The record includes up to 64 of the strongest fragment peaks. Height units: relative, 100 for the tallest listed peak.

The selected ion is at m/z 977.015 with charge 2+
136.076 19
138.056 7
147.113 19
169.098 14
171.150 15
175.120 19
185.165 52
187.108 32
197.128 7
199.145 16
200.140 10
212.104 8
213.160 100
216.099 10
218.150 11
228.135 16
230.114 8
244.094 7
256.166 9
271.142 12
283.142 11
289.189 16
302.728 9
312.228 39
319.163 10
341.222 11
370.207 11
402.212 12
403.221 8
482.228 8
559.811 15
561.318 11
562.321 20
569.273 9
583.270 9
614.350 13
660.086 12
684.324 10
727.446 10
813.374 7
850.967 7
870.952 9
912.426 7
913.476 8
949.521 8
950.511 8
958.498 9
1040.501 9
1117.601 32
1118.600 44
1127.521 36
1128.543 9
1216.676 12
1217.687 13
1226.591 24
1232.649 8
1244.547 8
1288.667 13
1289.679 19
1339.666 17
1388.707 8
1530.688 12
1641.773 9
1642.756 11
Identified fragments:
imm. Y	136.076
y1+	147.113
a2+	185.165
b2+	213.160
int(AGS)	216.099
y3+	319.163
b4+	341.222
y4+	482.228
b11-NH3++	562.321
y5+	583.270
b6+	614.350
y6+	684.324
b7+	727.446
y7+	813.374
y16++	870.952
y8+	912.426
y9+	1040.501
y10+	1127.521
y11+	1226.591
y12+	1339.666
Call: VLAGSK[+58.0055]LVSQVETTYGDK (confidence 0.75)

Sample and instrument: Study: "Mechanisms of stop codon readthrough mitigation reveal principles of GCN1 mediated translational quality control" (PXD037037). The study covers Caenorhabditis elegans and Homo sapiens. The protease here was trypsin. Acquisition: HCD on Q Exactive HF.